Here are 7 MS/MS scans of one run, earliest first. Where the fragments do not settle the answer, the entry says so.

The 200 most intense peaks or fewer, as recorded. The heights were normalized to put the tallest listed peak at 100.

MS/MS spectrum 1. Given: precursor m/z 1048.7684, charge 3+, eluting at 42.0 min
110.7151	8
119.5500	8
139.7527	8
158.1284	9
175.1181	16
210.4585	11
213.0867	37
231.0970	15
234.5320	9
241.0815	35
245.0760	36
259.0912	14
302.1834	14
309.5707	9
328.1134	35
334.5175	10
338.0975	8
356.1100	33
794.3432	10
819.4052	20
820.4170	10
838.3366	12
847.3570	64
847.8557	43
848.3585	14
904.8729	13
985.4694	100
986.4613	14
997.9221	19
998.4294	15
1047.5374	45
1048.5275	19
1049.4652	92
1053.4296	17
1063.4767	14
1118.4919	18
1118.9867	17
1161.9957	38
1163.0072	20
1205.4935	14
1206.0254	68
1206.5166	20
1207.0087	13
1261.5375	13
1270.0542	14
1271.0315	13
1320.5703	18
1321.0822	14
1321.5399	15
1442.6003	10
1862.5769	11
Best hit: EEDETESSLQSVDERDDDEDC(+57.02)INVGTR with an M+2 precursor
ID confidence: 90%
Share of listed intensity explained: 45%
Bond coverage: 11 of 26
From protein: Uncharacterized protein (PHATRDRAFT_49027, B7G989)
Peaks accounted for:
847.3570 y14^2+
847.8557 y14^2+ isotope
1161.9957 y20^2+
245.0760 internal-ED
241.0815 b2-H2O
356.1100 b3-H2O
819.4052 y7
997.9221 y17^2+
1320.5703 y23^2+
1118.4919 y19^2+
1118.9867 y19^2+ isotope
1053.4296 y18-NH3^2+
175.1181 y1
231.0970 a2
998.4294 y17^2+ isotope
848.3585 y14^2+ 2nd isotope
259.0912 b2
1321.0822 y23^2+ isotope
1270.0542 y22^2+
1063.4767 y9
1261.5375 y22-NH3^2+
904.8729 y15^2+
838.3366 y14-H2O^2+
1442.6003 y25^2+

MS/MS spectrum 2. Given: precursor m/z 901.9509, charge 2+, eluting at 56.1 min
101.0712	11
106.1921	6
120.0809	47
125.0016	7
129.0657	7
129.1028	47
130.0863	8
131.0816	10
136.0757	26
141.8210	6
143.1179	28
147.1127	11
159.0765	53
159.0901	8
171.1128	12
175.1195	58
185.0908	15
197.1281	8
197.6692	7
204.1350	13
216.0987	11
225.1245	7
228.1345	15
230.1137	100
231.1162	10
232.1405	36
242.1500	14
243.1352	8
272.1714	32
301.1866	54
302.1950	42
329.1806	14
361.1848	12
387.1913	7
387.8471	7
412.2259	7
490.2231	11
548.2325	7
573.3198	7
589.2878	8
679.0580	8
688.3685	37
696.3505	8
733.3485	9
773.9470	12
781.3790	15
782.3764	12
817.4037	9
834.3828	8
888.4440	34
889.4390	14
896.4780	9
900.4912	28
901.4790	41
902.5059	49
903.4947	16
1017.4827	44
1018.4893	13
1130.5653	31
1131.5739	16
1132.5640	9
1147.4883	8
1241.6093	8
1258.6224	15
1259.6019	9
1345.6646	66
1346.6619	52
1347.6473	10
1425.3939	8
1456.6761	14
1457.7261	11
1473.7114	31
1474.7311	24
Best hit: SAAVQSQLEAEVVEEGR with an M+1 precursor
ID confidence: 99%
Share of listed intensity explained: 57%
Bond coverage: 15 of 16
From protein: Uncharacterized protein (PTTT1_LOCUS3224, A0A8J9RZK7)
Peaks accounted for:
230.1137 b3
1345.6646 y12
175.1195 y1
301.1866 a4
159.0765 b2
1346.6619 y12 isotope
1017.4827 y9
688.3685 y6
232.1405 y2
888.4440 y8
1473.7114 y13
1130.5653 y10
143.1179 internal-AV-CO
1131.5739 y10 isotope
1258.6224 y11
228.1345 internal-VQ
329.1806 b4
1456.6761 y13-NH3
242.1500 internal-QL
1018.4893 y9 isotope
361.1848 y3
171.1128 internal-AV
216.0987 internal-QS
490.2231 y4
101.0712 Q immonium
231.1162 b3 isotope
131.0816 a2
817.4037 y7
589.2878 y5
243.1352 internal-LE
1241.6093 y11-NH3
225.1245 internal-LE-H2O

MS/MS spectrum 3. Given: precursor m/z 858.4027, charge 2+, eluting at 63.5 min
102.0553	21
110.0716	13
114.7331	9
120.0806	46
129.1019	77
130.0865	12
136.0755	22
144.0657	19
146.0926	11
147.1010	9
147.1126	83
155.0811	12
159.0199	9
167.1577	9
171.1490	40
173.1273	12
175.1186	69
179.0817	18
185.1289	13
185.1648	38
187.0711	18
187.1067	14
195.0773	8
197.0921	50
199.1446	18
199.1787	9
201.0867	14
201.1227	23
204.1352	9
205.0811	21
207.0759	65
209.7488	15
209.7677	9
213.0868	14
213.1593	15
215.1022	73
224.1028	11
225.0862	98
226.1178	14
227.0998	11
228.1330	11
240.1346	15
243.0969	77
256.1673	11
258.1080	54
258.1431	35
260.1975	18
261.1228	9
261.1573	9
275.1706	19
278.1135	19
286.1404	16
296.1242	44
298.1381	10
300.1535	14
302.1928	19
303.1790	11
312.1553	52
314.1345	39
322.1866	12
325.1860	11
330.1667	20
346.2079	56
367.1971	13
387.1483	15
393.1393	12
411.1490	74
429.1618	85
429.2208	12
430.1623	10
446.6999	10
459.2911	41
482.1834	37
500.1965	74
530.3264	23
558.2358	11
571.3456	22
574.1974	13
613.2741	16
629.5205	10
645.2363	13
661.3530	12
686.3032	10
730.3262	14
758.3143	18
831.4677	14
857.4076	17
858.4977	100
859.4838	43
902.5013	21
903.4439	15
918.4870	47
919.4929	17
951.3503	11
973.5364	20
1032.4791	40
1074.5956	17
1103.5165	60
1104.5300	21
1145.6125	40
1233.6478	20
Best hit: (+42.01)-EAADALAEDEEALAQK
ID confidence: 80%
Peaks accounted for:
225.0862 b2-H2O
429.1618 b4
147.1126 y1
129.1019 y1-H2O
243.0969 b2
411.1490 b4-H2O
500.1965 b5
215.1022 a2
1103.5165 y10
346.2079 y3
258.1080 internal-AAD
296.1242 b3-H2O
459.2911 y4
1032.4791 y9
314.1345 b3
482.1834 b5-H2O
258.1431 y2-NH3
530.3264 y5
102.0553 E immonium
275.1706 y2
144.0657 a1
187.0711 internal-AD
613.2741 b6
286.1404 a3
903.4439 y8
201.0867 internal-AE
300.1535 internal-DAL
185.1289 internal-AL
130.0865 y1-NH3
256.1673 internal-ALA
430.1623 b4 isotope

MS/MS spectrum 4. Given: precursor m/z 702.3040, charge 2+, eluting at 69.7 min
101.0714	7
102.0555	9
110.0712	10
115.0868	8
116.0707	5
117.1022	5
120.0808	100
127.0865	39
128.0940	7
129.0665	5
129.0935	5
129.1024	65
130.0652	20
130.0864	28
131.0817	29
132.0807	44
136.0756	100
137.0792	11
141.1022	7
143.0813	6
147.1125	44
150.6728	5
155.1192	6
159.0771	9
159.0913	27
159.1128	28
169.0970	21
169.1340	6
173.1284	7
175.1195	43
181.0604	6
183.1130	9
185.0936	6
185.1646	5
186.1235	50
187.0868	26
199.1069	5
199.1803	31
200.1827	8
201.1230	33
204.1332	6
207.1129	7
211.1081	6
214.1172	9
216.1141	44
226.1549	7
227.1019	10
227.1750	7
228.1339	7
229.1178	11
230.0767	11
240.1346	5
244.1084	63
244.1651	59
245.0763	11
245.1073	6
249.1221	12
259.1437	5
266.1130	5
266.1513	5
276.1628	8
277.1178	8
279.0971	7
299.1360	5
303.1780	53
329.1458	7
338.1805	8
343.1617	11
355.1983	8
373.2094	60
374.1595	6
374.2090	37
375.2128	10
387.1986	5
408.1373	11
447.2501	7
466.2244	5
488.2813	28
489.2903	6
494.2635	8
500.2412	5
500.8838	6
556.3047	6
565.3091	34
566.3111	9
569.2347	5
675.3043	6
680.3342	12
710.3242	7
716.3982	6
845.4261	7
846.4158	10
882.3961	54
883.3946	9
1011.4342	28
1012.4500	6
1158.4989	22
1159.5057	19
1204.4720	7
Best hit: GWFESDDAFATR with an M+2 precursor
ID confidence: 90%
Share of listed intensity explained: 28%
Bond coverage: 8 of 11
From protein: Uncharacterized protein (PTTT1_LOCUS38639, A0A8J9SAX3)
Peaks accounted for:
120.0808 F immonium
244.1084 b2
882.3961 y8
216.1141 a2
175.1195 y1
565.3091 y5
1011.4342 y9
159.0913 W immonium
1158.4989 y10
1159.5057 y10 isotope
680.3342 y6
566.3111 y5 isotope
883.3946 y8 isotope
102.0555 E immonium
276.1628 y2
494.2635 y4
259.1437 y2-NH3

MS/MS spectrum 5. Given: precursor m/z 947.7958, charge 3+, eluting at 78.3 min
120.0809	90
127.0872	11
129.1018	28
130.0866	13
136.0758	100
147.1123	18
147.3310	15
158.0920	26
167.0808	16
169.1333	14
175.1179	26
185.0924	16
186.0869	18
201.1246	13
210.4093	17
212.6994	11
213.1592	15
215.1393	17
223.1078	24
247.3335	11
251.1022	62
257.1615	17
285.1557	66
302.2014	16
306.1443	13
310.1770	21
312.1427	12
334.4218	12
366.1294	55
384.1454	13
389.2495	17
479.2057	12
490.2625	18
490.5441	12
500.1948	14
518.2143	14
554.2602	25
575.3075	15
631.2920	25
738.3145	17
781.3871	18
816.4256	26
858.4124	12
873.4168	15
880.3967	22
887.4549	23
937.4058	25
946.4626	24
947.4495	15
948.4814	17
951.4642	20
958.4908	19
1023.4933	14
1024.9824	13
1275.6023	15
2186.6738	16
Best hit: NAVILPHLGASTEEAEDAAASM(+15.99)AADTIR with an M+1 precursor
ID confidence: 60%
Peaks accounted for:
285.1557 b3
175.1179 y1
158.0920 a2
887.4549 y9-CH4SO
951.4642 y9
958.4908 y10-CH4SO
186.0869 b2
257.1615 a3
389.2495 y3
575.3075 y5

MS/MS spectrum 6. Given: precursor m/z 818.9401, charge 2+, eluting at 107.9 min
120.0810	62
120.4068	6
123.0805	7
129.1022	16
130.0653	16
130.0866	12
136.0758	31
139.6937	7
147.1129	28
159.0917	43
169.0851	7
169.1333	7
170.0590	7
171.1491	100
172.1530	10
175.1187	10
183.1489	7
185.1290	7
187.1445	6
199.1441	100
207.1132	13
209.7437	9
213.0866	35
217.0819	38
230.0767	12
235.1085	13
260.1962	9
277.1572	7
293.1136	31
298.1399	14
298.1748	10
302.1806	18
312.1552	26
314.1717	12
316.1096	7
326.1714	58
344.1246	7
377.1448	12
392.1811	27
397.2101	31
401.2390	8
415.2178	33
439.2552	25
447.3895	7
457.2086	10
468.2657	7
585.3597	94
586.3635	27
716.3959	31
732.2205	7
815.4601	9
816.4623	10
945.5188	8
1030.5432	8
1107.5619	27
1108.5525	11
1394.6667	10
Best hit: VVDTIYEVMPDILK with an M+2 precursor
ID confidence: 99%
Share of listed intensity explained: 67%
Bond coverage: 9 of 13
From protein: Citrate synthase (PHATRDRAFT_30145, B7G9P5)
Peaks accounted for:
199.1441 b2
171.1491 a2
585.3597 y5
326.1714 internal-PDI
217.0819 internal-DT
213.0866 internal-PD
415.2178 b4
716.3959 y6
397.2101 b4-H2O
136.0758 Y immonium
293.1136 internal-YE
147.1129 y1
392.1811 internal-YEV
1107.5619 y9
586.3635 y5 isotope
439.2552 internal-PDIL
129.1022 y1-H2O
314.1717 b3
130.0866 y1-NH3
172.1530 a2 isotope
816.4623 y7 isotope
457.2086 internal-EVMP
260.1962 y2
815.4601 y7
344.1246 internal-MPD

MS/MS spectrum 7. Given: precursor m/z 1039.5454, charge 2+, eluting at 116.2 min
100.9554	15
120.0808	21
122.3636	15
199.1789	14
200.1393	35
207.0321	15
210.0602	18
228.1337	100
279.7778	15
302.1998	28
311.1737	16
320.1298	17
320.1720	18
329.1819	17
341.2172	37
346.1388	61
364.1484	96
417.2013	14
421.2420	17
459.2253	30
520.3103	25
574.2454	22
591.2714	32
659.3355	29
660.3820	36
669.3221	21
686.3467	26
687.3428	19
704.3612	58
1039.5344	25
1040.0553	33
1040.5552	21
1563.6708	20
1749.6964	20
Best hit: LNTELATARSETESLRER with an M+2 precursor
ID confidence: 60%
Peaks accounted for:
228.1337 b2
660.3820 y5
200.1393 a2
329.1819 b3
311.1737 b3-H2O

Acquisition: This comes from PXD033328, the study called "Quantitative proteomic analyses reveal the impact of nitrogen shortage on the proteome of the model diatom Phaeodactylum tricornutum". The sample derives from Phaeodactylum tricornutum. The protease used was trypsin. Instrument used: Q Exactive HF. Fragmentation used: HCD.